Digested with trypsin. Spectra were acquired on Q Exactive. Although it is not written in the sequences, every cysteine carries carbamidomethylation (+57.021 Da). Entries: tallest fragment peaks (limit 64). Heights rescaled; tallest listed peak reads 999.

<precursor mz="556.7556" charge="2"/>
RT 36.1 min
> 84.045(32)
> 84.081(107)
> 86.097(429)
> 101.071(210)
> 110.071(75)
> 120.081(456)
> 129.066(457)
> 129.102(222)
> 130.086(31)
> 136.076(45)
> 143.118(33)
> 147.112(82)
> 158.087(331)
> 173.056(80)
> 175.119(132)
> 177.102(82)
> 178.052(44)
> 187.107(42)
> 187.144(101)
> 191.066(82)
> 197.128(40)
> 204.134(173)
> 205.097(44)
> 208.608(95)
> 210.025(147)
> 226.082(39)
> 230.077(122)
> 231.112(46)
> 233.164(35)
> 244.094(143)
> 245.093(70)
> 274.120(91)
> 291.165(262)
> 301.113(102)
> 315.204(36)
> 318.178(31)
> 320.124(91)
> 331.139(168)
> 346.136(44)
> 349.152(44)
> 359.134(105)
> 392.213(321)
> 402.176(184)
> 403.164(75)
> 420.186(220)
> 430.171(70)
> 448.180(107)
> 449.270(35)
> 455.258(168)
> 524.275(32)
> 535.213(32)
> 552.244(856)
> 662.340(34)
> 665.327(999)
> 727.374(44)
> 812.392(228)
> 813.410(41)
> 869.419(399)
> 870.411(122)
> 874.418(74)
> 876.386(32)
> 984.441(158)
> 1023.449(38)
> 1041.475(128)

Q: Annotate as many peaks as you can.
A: 84.081 imm(K-NH3), 86.097 imm(L/I), 101.071 a2, 120.081 imm(F), 129.066 b2, 129.102 y1-H2O, 130.086 y1-NH3, 147.112 y1, 173.056 int(GD), 177.102 int(GF-CO), 187.107 y2-NH3, 204.134 y2, 205.097 int(GF), 226.082 b3-H2O, 230.077 int(GDG), 244.094 b3, 274.120 int(IC), 291.165 y3, 301.113 b4, 318.178 int(GFI), 320.124 int(DGF), 392.213 y4, 420.186 a5, 430.171 b5-H2O, 448.180 b5, 535.213 y5-NH3, 552.244 y5, 665.327 y6, 812.392 y7, 869.419 y8, 984.441 y9, 1023.449 y10-H2O, 1041.475 y10

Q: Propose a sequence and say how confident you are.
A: AGDGFICTSGK
Confidence: 99%
Other possibilities: -

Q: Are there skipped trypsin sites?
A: None.